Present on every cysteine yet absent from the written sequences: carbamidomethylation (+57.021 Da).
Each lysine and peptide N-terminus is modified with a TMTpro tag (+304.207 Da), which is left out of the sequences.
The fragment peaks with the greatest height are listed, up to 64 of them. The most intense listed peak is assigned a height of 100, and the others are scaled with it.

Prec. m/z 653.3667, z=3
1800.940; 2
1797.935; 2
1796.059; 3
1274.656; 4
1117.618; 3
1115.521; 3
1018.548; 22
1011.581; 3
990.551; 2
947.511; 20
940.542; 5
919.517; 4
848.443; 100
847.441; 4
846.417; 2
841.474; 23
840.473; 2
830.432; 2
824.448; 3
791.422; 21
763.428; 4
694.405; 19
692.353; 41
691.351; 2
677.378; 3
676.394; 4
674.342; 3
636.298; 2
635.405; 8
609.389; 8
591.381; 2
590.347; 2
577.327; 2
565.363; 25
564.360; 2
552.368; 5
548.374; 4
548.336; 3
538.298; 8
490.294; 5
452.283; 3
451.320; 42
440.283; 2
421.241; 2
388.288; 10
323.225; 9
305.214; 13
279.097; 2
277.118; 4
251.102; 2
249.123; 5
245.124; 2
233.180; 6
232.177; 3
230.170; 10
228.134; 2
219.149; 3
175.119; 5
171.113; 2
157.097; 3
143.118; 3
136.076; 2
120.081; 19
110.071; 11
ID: GQSDVGVAVFENK - very strong
Elemental formula: C74[13C]14H142N18[15N]4O27
Precursor error: +0.9 ppm
Intensity explained: 75%
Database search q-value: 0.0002
Observed mass: 1957.078 Da
Order taken from the database: G1-Q2
Peak assignments: {"immonium F": 120.08, "VA-CO internal": 143.12, "VG internal": 157.10, "VA internal": 171.11, "GVA internal": 228.13, "FE-CO internal": 249.12, "FE internal": 277.12, "cleaved tag": 305.21, "y4^2": 421.24, "y1": 451.32, "b2": 490.29, "y2-NH3": 548.34, "y2": 565.36, "b3": 577.33, "b4-H2O": 674.34, "y3-H2O": 676.39, "y3-NH3": 677.38, "b4": 692.35, "y3": 694.41, "a5": 763.43, "b5": 791.42, "y4-NH3": 824.45, "b6-H2O": 830.43, "y4": 841.47, "b6": 848.44, "a7": 919.52, "y5": 940.54, "b7": 947.51, "a8": 990.55, "y6": 1011.58, "b8": 1018.55, "b9": 1117.62}

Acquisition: Species: Rattus norvegicus. Recorded for this sample: material: hippocampus; time: aged (70 weeks old at start); tmt mix: ethanol gavage and water gavage rats; fraction: 24. The proteins were cleaved with trypsin. Measured on Q Exactive HF.